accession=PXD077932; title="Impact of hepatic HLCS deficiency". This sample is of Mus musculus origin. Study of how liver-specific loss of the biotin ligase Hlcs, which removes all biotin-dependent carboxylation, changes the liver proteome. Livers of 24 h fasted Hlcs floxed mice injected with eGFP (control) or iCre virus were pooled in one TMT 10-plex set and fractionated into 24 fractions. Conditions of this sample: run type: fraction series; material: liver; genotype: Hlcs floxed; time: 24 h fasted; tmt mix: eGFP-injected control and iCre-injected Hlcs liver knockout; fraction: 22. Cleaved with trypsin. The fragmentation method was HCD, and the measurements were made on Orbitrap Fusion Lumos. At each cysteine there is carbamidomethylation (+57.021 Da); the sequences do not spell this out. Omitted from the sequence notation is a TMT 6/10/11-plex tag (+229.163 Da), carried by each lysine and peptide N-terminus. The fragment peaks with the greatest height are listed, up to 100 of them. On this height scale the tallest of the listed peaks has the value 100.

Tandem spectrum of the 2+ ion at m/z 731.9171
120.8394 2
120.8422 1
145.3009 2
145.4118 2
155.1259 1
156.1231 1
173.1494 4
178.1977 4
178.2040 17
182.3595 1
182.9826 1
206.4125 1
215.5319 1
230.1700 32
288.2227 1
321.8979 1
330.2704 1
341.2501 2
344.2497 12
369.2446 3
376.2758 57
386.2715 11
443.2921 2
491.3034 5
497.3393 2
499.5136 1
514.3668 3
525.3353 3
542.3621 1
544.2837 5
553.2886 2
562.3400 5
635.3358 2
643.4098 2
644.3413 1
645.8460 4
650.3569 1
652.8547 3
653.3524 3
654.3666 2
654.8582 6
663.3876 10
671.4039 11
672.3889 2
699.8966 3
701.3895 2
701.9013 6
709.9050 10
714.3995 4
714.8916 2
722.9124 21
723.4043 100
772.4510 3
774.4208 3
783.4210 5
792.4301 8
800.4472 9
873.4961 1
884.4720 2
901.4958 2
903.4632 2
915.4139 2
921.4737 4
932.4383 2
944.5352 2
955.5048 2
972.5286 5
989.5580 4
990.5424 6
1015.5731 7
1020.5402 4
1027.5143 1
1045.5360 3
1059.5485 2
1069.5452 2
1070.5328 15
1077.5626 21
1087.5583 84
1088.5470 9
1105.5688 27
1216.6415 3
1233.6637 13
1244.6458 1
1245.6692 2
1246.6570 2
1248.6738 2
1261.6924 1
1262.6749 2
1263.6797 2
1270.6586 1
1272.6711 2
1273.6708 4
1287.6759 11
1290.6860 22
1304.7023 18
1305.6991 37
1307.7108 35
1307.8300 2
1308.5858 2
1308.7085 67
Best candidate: RGVEETADK (confidence 99%)
PTMs: only the fixed ones | Molecular formula: C56[13C]8H109N15[15N]2O21 | Backbone bonds with an ion: 8 of 8 | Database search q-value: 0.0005 | Protein match: 17-beta-hydroxysteroid dehydrogenase 13 (Hsd17b13, Q8VCR2) | Position in protein: 71-79 | Taxon: Mus musculus | Observed mass: 1461.820 Da
Fragment assignments: whole tag = 230.1700; y1 = 376.2758; b1 = 386.2715; b2 = 443.2921; y2 = 491.3034; a3 = 514.3668; b3-NH3 = 525.3353; b3 = 542.3621; b8^2 = 544.2837; y3 = 562.3400; a4 = 643.4098; y4 = 663.3876; b4 = 671.4039; parent-H2O^2 = 722.9124; parent-NH3^2 = 723.4043; a5 = 772.4510; y5-H2O = 774.4208; b5-NH3 = 783.4210; y5 = 792.4301; b5 = 800.4472; a6 = 873.4961; b6-NH3 = 884.4720; b6 = 901.4958; y6-H2O = 903.4632; y6 = 921.4737; a7 = 944.5352; b7-NH3 = 955.5048; b7 = 972.5286; y7 = 1020.5402; y8-H2O = 1059.5485; b8-H2O = 1069.5452; b8-NH3 = 1070.5328; y8 = 1077.5626; b8 = 1087.5583